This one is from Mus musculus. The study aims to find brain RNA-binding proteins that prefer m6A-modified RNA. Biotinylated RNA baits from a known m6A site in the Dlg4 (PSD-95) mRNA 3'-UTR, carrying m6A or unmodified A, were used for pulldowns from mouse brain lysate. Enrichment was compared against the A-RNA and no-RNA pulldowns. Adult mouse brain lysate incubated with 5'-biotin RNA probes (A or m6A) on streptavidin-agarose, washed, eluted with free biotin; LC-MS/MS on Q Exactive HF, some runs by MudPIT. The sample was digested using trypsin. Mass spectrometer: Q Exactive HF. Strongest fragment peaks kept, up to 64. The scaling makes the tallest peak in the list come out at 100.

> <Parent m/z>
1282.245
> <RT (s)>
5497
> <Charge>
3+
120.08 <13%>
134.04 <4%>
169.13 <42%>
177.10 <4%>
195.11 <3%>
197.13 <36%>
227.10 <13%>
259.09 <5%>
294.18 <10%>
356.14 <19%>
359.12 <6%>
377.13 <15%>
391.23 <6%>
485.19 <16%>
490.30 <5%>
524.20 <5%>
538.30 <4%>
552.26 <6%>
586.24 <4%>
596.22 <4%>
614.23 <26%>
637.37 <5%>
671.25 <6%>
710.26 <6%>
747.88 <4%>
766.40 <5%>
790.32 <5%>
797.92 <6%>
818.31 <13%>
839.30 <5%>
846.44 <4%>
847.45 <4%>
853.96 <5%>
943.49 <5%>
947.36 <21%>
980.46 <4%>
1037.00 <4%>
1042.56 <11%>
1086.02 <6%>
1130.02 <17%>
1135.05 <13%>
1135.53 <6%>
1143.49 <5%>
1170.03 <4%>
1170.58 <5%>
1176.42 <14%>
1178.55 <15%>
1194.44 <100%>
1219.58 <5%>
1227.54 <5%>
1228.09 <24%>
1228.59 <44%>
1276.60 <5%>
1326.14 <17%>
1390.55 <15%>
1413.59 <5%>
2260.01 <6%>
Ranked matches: {"VPPPVFYNKPPEIDITC(+57.02)WDADPVPEEEEGFEGGD": "99%"}
PTMs: carbamidomethylation on C17
Theoretical neutral mass: 3843.7138 Da
Intensity explained: 77%
Bond coverage: 17 of 33
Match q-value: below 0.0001
From protein: Drebrin (Dbn1, Q9QXS6)
Protein positions: 673-706
Order taken from the database: V1-P2, Y7-K9, P10-I15, T16-D19, P24-E26, E28-G29, E31-G33
Ion assignments: 120.08 is imm F | 134.04 is y1 | 169.13 is a2 | 195.11 is int. PP | 197.13 is b2 | 227.10 is int. PE | 259.09 is int. EE | 294.18 is b3 | 356.14 is int. PEE | 359.12 is y4-H2O | 377.13 is y4 | 391.23 is b4 | 485.19 is int. PEEE | 490.30 is b5 | 524.20 is y5 | 538.30 is int. PPPVF | 552.26 is int. PPEID | 614.23 is int. PEEEE | 637.37 is b6 | 671.25 is int. PEEEEG | 710.26 is y7 | 839.30 is y8 | 853.96 is b15++ | 1042.56 is b9 | 1135.05 is b19++ | 1170.58 is b20++ | 1176.42 is y11-H2O | 1194.44 is y11 | 1219.58 is b21-NH3++ | 1228.09 is b21++ | 1228.59 is b21++ 13C | 1276.60 is b22++ | 1326.14 is b23++ | 1390.55 is y13